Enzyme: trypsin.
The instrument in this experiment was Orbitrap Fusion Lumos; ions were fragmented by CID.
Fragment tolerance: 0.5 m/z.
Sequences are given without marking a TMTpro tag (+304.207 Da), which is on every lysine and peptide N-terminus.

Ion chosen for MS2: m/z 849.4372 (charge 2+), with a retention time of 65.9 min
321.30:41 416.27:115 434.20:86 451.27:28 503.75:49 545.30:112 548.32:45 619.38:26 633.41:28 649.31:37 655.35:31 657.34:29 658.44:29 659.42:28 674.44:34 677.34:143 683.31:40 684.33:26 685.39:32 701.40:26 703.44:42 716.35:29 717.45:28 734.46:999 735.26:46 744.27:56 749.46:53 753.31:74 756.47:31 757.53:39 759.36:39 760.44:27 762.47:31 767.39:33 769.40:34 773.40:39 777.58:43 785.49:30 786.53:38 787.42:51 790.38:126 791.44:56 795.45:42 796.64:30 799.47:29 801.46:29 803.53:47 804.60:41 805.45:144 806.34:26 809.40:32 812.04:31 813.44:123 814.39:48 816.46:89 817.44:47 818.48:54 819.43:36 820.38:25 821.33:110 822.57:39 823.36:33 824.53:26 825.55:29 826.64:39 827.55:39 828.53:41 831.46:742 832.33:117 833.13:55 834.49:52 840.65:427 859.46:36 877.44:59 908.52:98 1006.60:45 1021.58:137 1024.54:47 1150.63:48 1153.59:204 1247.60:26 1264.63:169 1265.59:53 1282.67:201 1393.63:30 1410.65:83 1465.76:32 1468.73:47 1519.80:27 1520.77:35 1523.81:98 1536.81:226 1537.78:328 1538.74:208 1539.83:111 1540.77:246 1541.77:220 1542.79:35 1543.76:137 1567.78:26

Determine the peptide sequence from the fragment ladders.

Precursor m/z = 849.4372, charge = 2+, neutral mass = 1696.860 Da.

y-ion series, C-terminus onward, starting at 19.018 (water plus a proton):
y? 416.27: +397.25 = a gap, not read here
y? 545.30: +129.03 = E
y? 674.44: +129.14 = E
y? 821.33: +146.89 = F
y? 908.52: +87.19 = S
y? 1021.58: +113.06 = L/I
y? 1150.63: +129.05 = E
y? 1264.63: +114.00 = N
Final y -> MH+: 433.24 = E with the terminal +304.21

Reading the b ions from the N-terminus, with a proton (1.007) as the start:
b1 434.20: +433.19 = E with the terminal +304.21
b2 548.32: +114.12 = N
b3 677.34: +129.02 = E
b4 790.38: +113.04 = L/I
b5 877.44: +87.06 = S
b6 1024.54: +147.10 = F
b7 1153.59: +129.05 = E
b8 1282.67: +129.08 = E
b? 1410.65: +127.98 = maybe Q, or A + G; order not shown
b? 1523.81: +113.16 = L/I
How far from the last b ion to MH+ minus water? 156.05 = R

Putting the steps together: ENELSFEE[127.98 Da]LR. This is not a full sequence. Each L may be isoleucine.

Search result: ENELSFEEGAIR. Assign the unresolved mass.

GA accounts for the 127.98 gap (calc. 128.059).
Calculated mass 1696.859 Da; observed 1696.860 Da.

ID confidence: confident, 99%
Assignments: y4 at 416.27; b1 at 434.20; y5 at 545.30; b2 at 548.32; a3 at 649.31; y6-NH3 at 657.34; y6 at 674.44; b3 at 677.34; a4 at 762.47; b4-NH3 at 773.40; b4 at 790.38; b4 13C at 791.44; y7 at 821.33; prec-H2O(2+) at 840.65; b5-H2O at 859.46; b5 at 877.44; y8 at 908.52; b6-H2O at 1006.60; y9 at 1021.58; b6 at 1024.54; y10 at 1150.63; b7 at 1153.59; y11-NH3 at 1247.60; y11 at 1264.63; b8 at 1282.67; b10-NH3 at 1393.63; b10 at 1410.65; b11 at 1523.81